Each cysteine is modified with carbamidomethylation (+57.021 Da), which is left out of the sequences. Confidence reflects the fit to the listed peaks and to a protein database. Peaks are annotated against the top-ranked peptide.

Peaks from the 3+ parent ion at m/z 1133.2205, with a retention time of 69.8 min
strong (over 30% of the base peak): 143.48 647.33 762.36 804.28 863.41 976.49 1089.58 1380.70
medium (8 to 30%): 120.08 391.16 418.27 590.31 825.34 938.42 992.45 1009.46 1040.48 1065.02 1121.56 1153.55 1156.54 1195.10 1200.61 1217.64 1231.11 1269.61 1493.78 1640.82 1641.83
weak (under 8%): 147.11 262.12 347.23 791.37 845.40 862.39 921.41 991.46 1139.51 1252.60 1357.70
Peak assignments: 147.11 (y1 +K) | 347.23 (y3 +SL) | 418.27 (y4 +A) | 590.31 (y6 +GD) | 647.33 (y7 +G) | 762.36 (y8 +N[Deamidated]) | 863.41 (y9 +T) | 976.49 (y10 +I) | 1089.58 (y11 +L) | 1217.64 (y12 +Q) | 1380.70 (y13 +Y) | 1493.78 (y14 +L) | 1640.82 (y15 +M[Oxidation]) | 1065.02 (y20 2+) | 1121.56 (y21 2+ +L) | 1195.10 (y22 2+ +F) | 262.12 (b2 +FN) | 391.16 (b3 +E) | 825.34 (b7) | 938.42 (b8 +L) | 1009.46 (b9 +A) | 1156.54 (b10 +F) | 1269.61 (b11 +L) | 845.40 (y9-H2O) | 1200.61 (y12-NH3) | 991.46 (b9-H2O) | 1139.51 (b10-NH3) | 1252.60 (b11-NH3) | 120.08 (immonium F) | 1641.83 (y15 isotope)
Assignment: FNEFSEALAFLGTTTQM[Oxidation]LYQLITN[Deamidated]GGDASLK 0.99
Formula: C152H233N35O51S
Precursor error: -1.1 ppm
Explained intensity: 79%
Backbone bonds with an ion: 20 of 30
Neutral mass: 3396.640 Da

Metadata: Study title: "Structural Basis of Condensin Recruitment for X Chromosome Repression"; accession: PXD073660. The sample was taken from Caenorhabditis elegans. Experimental condition: treatment: BS3 cross-linking; dose: 0.5 mM BS3; extract: in-gel trypsin digest of cross-linked bands. Proteins were subjected to digestion with trypsin. Instrument of acquisition: Orbitrap Ascend.